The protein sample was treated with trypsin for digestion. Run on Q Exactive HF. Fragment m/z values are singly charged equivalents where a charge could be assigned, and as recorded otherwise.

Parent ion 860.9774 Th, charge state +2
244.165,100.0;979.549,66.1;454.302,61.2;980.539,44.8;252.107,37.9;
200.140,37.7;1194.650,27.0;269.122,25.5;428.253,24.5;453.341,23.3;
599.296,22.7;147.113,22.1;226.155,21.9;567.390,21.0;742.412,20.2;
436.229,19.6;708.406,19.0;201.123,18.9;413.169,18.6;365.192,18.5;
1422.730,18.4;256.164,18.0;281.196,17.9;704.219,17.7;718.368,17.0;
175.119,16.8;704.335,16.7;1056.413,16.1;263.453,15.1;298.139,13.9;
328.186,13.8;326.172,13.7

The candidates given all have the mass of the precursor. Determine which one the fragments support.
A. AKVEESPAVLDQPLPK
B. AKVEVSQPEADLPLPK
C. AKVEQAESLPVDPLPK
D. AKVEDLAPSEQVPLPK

AKVEVSQPEADLPLPK, candidate B.

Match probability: 0.99
Annotated peaks: y(1) (147.113) | y(2) (244.165) | y(4) (454.302) | y(5) (567.390) | y(9) (979.549) | y(11) (1194.650) | y(13) (1422.730) | b(2) (200.140) | b(4) (428.253) | b(7) (742.412) | y(2)-H2O (226.155) | b(3)-H2O (281.196) | PEA internal (298.139) | DLP internal (326.172) | VEV internal (328.186) | PEAD internal (413.169)